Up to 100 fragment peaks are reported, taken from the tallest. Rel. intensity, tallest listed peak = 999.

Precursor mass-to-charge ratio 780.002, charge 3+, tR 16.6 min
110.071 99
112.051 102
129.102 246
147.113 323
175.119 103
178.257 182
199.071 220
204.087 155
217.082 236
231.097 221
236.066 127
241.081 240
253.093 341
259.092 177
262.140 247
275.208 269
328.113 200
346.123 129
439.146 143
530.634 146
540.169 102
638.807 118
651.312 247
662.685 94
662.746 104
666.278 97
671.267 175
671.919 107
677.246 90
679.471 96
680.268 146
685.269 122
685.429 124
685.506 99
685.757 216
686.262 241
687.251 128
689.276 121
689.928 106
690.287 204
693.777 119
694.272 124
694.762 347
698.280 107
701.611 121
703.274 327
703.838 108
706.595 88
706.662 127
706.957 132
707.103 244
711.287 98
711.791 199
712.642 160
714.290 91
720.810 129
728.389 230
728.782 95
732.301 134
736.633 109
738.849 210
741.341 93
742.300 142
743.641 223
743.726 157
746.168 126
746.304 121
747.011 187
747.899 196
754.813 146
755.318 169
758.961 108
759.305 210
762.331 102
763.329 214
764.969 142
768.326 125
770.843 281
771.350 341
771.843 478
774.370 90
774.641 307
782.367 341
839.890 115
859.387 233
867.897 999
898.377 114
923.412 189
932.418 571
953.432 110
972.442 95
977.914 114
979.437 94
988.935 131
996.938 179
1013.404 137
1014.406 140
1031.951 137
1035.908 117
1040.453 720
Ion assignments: 129.10 -> y1-H2O, 147.11 -> y1, 231.10 -> a2, 241.08 -> b2-H2O, 259.09 -> b2, 275.21 -> y2, 328.11 -> b3-H2O, 346.12 -> b3, 638.81 -> y11 2+, 738.85 -> y13 2+, 782.37 -> y14 2+, 859.39 -> y16-NH3 2+, 867.90 -> y16 2+, 923.41 -> y17-H2O 2+, 932.42 -> y17 2+, 996.94 -> y18 2+, 1031.95 -> y19-NH3 2+, 1040.45 -> y19 2+
Interpretation: EESEEGNSAESAAEERDQDKK
Reliability: 90%
Other candidates: none in contention
Modifications: none
Elemental formula: C90H144N28O45
Calculated mass: 2336.9840 Da
Intensity explained: 30%
Precursor neutral mass: 2336.984 Da
Order taken from the database: G6-N7, A9-E10, S11-D19

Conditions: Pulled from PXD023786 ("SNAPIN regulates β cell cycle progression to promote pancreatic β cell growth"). Derived from Mus musculus. Conditions of this sample: strain: Min6; material: pancreatic beta cell line cells; treatment: anti-Flag pull-down; extract: Flag immunoprecipitation eluate. Proteolysis was carried out with trypsin. Fragment spectra were generated by HCD and measured on Orbitrap Fusion Lumos.